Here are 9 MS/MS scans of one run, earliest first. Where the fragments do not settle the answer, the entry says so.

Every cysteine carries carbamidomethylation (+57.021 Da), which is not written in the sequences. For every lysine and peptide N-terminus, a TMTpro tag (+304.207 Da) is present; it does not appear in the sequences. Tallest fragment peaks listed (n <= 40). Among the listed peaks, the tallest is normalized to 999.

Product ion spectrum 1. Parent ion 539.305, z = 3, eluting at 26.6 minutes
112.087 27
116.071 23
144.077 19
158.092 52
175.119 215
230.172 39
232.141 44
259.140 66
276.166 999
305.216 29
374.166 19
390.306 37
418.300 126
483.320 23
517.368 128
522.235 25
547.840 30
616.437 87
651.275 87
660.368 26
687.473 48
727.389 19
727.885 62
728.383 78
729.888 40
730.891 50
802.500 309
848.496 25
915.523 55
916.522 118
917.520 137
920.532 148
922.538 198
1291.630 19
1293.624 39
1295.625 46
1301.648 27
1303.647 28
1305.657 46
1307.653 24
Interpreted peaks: y1 +R at 175.119 | y4 +MTD at 522.235 | y5 +E at 651.275 | b3 2+ +KLD at 483.320 | b4 2+ +E at 547.840 | y1-NH3 at 158.092 | y3-NH3 at 374.166 | immonium R-NH3 at 112.087 | tag ion at 305.216
Putative IDs:
* KLDEMTDR, probability 80%
* KLDEMDTR, probability 10%

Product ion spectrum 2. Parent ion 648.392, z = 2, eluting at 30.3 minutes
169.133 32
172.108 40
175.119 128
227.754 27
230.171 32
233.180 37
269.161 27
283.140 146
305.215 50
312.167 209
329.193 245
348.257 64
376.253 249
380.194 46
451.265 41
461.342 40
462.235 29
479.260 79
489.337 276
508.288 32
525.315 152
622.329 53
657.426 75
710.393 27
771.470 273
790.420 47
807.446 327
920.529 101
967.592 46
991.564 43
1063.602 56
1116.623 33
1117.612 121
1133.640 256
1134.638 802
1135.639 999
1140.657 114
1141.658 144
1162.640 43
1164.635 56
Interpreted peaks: y1 +R at 175.119 | y3 +PG at 329.193 | y5 +PV at 525.315 | y7 +AN at 710.393 | y8 +P at 807.446 | y9 +L at 920.529 | b1 +A at 376.253 | b2 +L at 489.337 | b4 +PA at 657.426 | b5 +N at 771.470 | b7 +PV at 967.592 | y3-NH3 at 312.167 | y5-NH3 at 508.288 | y6-NH3 at 622.329 | y8-NH3 at 790.420 | a1 at 348.257 | a2 at 461.342 | internal-PAN at 283.140 | internal-PANP at 380.194 | internal-PANPV at 479.260 | tag ion at 305.215
Putative IDs:
* ALPANPVPGR, probability 99%
Monoisotopic mass: 1294.7682 Da | Cleavages seen: 7 of 9 | Protein's organism: Homo sapiens

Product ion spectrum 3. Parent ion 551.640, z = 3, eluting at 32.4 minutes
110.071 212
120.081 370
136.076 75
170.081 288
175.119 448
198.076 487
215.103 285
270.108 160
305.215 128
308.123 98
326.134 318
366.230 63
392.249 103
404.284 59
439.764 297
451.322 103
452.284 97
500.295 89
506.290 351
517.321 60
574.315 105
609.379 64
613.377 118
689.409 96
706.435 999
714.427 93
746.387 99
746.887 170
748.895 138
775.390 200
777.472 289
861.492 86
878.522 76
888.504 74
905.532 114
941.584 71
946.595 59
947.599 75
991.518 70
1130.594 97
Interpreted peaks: y1 +R at 175.119 | y4 +SVR at 517.321 | y6 2+ +TL at 366.230 | y7 +F at 878.522 | y7 2+ at 439.764 | y10 2+ +PGD at 574.315 | b1 +S at 392.249 | b2 +N at 506.290 | b5 +PGD at 775.390 | y4-NH3 at 500.295 | y5-NH3 at 613.377 | y6-NH3 at 714.427 | y7-NH3 at 861.492 | y10-NH3 at 1130.594 | internal-PGD at 270.108 | immonium F at 120.081 | tag ion at 305.215
Putative IDs:
* SNPGDFTLSVRR, probability 99%
Monoisotopic mass: 1651.8967 Da | Cleavages seen: 6 of 11 | Protein's organism: Homo sapiens

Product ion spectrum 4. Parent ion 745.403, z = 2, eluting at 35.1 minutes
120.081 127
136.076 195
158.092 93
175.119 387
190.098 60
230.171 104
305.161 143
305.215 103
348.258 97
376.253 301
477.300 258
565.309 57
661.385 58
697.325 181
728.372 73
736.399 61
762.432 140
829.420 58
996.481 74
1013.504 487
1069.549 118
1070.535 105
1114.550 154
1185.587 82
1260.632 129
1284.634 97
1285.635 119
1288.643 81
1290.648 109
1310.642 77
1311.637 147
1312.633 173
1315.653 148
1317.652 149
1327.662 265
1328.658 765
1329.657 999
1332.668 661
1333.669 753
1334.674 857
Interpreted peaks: y1 +R at 175.119 | y5 at 565.309 | y6 +Y at 728.372 | y7 +T at 829.420 | y9 +PS at 1013.504 | y10 +T at 1114.550 | b1 +A at 376.253 | b2 +T at 477.300 | b4 +PS at 661.385 | b5 +T at 762.432 | b8 +YSG at 1069.549 | y1-NH3 at 158.092 | y2-NH3 at 305.161 | y9-NH3 at 996.481 | a1 at 348.258 | precursor-H2O 2+ at 736.399 | immonium F at 120.081 | immonium Y at 136.076 | tag ion at 305.215
Putative IDs:
* ATPSTYSGVFR, probability 99%
Monoisotopic mass: 1488.7897 Da | Cleavages seen: 7 of 10 | Protein's organism: Homo sapiens

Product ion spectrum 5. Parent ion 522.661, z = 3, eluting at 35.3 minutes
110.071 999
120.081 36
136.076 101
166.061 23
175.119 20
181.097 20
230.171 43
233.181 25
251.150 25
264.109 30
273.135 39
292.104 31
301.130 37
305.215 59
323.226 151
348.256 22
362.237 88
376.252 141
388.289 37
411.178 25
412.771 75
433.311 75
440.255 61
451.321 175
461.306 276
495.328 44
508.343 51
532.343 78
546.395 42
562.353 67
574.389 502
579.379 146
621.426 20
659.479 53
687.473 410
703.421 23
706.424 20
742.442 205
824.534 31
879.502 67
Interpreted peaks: y1 +K at 451.321 | y2 +Q at 579.379 | y3 +Y at 742.442 | y4 +H at 879.502 | y4 2+ at 440.255 | b1 +G at 362.237 | b2 +V at 461.306 | b3 +L at 574.389 | b4 +I at 687.473 | b5 +H at 824.534 | b5 2+ at 412.771 | y2-NH3 at 562.353 | a2 at 433.311 | a3 at 546.395 | a4 at 659.479 | internal-IH at 251.150 | internal-HY-CO at 273.135 | internal-HY at 301.130 | immonium H at 110.071 | immonium Y at 136.076 | tag ion at 305.215
Putative IDs:
* GVLIHYQK, probability 99%
Monoisotopic mass: 1564.9586 Da | Cleavages seen: 7 of 7 | Protein's organism: Homo sapiens

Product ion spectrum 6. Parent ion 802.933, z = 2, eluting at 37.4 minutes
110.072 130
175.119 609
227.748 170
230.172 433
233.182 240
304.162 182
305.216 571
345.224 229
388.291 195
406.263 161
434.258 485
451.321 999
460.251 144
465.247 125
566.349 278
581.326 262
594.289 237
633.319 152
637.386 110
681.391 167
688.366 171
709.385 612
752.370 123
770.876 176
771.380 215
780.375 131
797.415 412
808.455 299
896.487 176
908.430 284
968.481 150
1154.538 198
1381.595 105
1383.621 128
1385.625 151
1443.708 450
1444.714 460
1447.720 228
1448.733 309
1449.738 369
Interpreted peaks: y1 +K at 451.321 | y2 +D at 566.349 | y3 +A at 637.386 | y4 +C at 797.415 | y5 +V at 896.487 | b1 +E at 434.258 | b2 +F at 581.326 | b3 +Q at 709.385 | b4 +V at 808.455 | b5 +C at 968.481 | b7 +AD at 1154.538 | a1 at 406.263 | a3 at 681.391 | tag ion at 305.216
Putative IDs:
* EFQVCADK, probability 99%
Monoisotopic mass: 1603.8525 Da | Cleavages seen: 7 of 7 | Protein's organism: Homo sapiens

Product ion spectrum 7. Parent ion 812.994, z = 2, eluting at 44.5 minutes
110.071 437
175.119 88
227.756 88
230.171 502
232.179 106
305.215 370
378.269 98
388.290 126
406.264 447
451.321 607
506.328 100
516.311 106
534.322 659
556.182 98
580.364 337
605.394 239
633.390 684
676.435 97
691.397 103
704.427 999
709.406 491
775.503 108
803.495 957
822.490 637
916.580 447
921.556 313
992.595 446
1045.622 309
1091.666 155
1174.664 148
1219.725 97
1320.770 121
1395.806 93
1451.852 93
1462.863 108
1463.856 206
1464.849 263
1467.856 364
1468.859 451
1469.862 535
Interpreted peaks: y1 +K at 451.321 | y2 +E at 580.364 | y3 +E at 709.406 | y4 +L at 822.490 | y5 +V at 921.556 | y6 +A at 992.595 | y7 +V at 1091.666 | y8 +Q at 1219.725 | b1 +T at 406.264 | b2 +Q at 534.322 | b3 +V at 633.390 | b4 +A at 704.427 | b5 +V at 803.495 | b6 +L at 916.580 | b7 +E at 1045.622 | b8 +E at 1174.664 | y3-H2O at 691.397 | b2-H2O at 516.311 | a1 at 378.269 | a2 at 506.328 | a3 at 605.394 | a4 at 676.435 | a5 at 775.503 | tag ion at 305.215
Putative IDs:
* TQVAVLEEK, probability 99%
Monoisotopic mass: 1623.9693 Da | Cleavages seen: 8 of 8 | Protein's organism: Homo sapiens

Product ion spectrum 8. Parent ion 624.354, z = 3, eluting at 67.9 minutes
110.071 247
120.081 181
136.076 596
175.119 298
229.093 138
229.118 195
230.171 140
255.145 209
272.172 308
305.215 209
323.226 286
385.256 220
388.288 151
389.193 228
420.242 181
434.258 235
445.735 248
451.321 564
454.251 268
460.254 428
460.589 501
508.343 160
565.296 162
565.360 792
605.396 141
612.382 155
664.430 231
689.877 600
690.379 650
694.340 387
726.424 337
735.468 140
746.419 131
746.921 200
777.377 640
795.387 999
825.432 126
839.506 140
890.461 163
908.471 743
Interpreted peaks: y1 +K at 451.321 | y2 +N at 565.360 | y3 +V at 664.430 | y4 +A at 735.468 | b1 +E at 434.258 | b2 +M at 565.296 | b3 +E at 694.340 | b4 +T at 795.387 | b5 +L at 908.471 | b4-H2O at 777.377 | b5-H2O at 890.461 | tag ion at 305.215
Putative IDs:
* EMETLVEAVNK, probability 99%
Monoisotopic mass: 1870.0367 Da | Cleavages seen: 9 of 10 | Protein's organism: Homo sapiens

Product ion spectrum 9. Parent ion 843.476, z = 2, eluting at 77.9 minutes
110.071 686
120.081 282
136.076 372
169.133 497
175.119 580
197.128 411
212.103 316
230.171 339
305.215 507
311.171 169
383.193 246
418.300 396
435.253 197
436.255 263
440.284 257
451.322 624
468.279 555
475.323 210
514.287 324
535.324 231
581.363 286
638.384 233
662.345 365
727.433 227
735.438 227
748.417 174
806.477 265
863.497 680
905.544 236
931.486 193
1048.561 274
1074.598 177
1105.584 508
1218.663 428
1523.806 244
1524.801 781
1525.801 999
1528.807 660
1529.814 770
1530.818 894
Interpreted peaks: y1 +R at 175.119 | y9 at 1048.561 | y10 +G at 1105.584 | y11 +L at 1218.663 | b1 +Y at 468.279 | b2 +L at 581.363 | b3 +G at 638.384 | b4 +P at 735.438 | b5 +A at 806.477 | b6 +V at 905.544 | a1 at 440.284 | immonium Y at 136.076 | tag ion at 305.215
Putative IDs:
* YLGPAVLMQAYR, probability 99%
Monoisotopic mass: 1684.9295 Da | Cleavages seen: 7 of 11 | Protein's organism: Homo sapiens

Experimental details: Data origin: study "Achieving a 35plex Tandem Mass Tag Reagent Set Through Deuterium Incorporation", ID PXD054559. The sample originates from Homo sapiens. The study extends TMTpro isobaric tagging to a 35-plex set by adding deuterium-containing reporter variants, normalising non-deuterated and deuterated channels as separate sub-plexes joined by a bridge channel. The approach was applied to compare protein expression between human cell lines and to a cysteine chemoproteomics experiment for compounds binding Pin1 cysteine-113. Sample conditions: material: cells. Proteins were proteolysed with trypsin. For these spectra the fragmentation method was HCD.